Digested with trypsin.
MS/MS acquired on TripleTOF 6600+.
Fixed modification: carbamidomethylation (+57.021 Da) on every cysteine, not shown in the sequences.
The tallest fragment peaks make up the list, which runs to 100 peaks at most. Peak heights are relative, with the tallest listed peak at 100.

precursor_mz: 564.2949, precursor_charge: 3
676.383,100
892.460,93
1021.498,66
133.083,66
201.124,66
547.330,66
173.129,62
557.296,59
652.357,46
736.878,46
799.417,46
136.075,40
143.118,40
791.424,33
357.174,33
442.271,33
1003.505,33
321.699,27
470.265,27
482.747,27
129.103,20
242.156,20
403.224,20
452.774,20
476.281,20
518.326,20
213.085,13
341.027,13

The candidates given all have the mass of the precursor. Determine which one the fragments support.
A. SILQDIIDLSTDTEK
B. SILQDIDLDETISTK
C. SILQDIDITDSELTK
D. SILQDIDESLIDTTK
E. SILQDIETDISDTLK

Candidate E, SILQDIETDISDTLK. The b and y ion matches total 4 for A, 4 for B, 4 for C, 4 for D and 8 for E.

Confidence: firm
Peaks accounted for: y1-H2O = 129.103; a2 = 173.129; b2 = 201.124; int(LQD) = 357.174; b4 = 442.271; int(ILQD) = 470.265; b5 = 557.296; b6-H2O = 652.357; y6 = 676.383; y13-H2O^2 = 736.878; y7 = 791.424; b7 = 799.417; y8 = 892.460; y9-H2O = 1003.505; y9 = 1021.498